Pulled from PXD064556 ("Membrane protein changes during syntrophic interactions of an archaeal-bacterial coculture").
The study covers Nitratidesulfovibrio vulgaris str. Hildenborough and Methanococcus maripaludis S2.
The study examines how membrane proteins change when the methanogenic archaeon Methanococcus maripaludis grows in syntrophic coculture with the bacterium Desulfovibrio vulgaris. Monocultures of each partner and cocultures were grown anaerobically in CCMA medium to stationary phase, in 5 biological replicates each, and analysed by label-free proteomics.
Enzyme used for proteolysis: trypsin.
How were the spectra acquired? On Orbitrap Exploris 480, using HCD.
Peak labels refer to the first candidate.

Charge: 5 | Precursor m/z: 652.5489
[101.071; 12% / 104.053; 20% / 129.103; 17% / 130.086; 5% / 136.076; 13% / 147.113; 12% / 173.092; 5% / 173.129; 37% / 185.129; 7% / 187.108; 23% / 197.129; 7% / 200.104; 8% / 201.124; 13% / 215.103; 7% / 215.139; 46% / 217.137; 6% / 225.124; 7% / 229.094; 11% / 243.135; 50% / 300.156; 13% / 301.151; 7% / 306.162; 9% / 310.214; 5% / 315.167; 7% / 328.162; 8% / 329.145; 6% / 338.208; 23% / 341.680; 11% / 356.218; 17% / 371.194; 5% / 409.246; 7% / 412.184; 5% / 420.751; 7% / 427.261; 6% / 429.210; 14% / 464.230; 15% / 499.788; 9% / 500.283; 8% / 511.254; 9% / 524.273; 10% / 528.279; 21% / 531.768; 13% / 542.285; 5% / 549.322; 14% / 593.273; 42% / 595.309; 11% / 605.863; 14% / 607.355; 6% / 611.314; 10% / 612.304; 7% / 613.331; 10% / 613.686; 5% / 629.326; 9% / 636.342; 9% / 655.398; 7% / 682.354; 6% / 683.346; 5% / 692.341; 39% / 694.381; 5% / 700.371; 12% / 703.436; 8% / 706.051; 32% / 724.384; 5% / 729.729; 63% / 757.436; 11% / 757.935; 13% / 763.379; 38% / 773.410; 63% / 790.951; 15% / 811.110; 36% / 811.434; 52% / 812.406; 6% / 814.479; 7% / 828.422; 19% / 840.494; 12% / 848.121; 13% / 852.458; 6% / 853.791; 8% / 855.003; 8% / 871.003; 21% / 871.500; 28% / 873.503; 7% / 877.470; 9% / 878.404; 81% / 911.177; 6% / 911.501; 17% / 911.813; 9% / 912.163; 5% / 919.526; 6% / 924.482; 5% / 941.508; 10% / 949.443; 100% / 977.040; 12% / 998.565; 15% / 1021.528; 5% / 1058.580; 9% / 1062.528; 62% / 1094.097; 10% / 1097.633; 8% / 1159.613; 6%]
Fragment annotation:
* 147.113 = y1 +K
* 703.436 = y6
* 840.494 = y7 +H
* 420.751 = y7++
* 998.565 = y9 +SA
* 499.788 = y9++
* 1097.633 = y10 +V
* 549.322 = y10++
* 605.863 = y11++ +L
* 655.398 = y12++ +V
* 790.951 = y15++ +GDV
* 855.003 = y16++ +K
* 919.526 = y17++ +E
* 977.040 = y18++ +D
* 1058.580 = y19++ +Y
* 706.051 = y19+++
* 1094.097 = y20++ +A
* 729.729 = y20+++
* 1159.613 = y21++ +M
* 773.410 = y21+++
* 811.110 = y22+++ +L
* 853.791 = y23+++ +Q
* 877.470 = y24+++ +A
* 201.124 = b2 +SL
* 315.167 = b3 +N
* 429.210 = b4 +N
* 528.279 = b5 +V
* 629.326 = b6 +T
* 700.371 = b7 +A
* 828.422 = b8 +Q
* 941.508 = b9 +L
* 924.482 = b26+++
* 129.103 = y1-H2O
* 130.086 = y1-NH3
* 412.184 = b4-NH3
* 511.254 = b5-NH3
* 611.314 = b6-H2O
* 612.304 = b6-NH3
* 682.354 = b7-H2O
* 173.129 = a2
* 500.283 = a5
* 301.151 = int TAQ
* 328.162 = int NNV
* 371.194 = int GDVV
* 101.071 = imm(Q)
* 104.053 = imm(M)
* 136.076 = imm(Y)
Ranking:
- SLNNVTAQLMAYDEKGDVVLVSAHSKELVK	confident, 99%
Elemental formula: C142H236N38O47S | Monoisotopic mass: 3257.6966 Da | Explained intensity: 41% | Cleavages seen: 22 of 29 | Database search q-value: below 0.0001 | Order taken from the database: S1-L2, G16-V18, S22-A23, S25-K26, E27-V29
Likely interfering peptide: EIIADAVESMAR, charge 2, m/z 652.83; its peaks: b2 243.135, b3 356.218, y4 464.230, b5 542.285, y5 593.273, y6 692.341, y7 763.379, y8 878.404, y9 949.443, y10 1062.528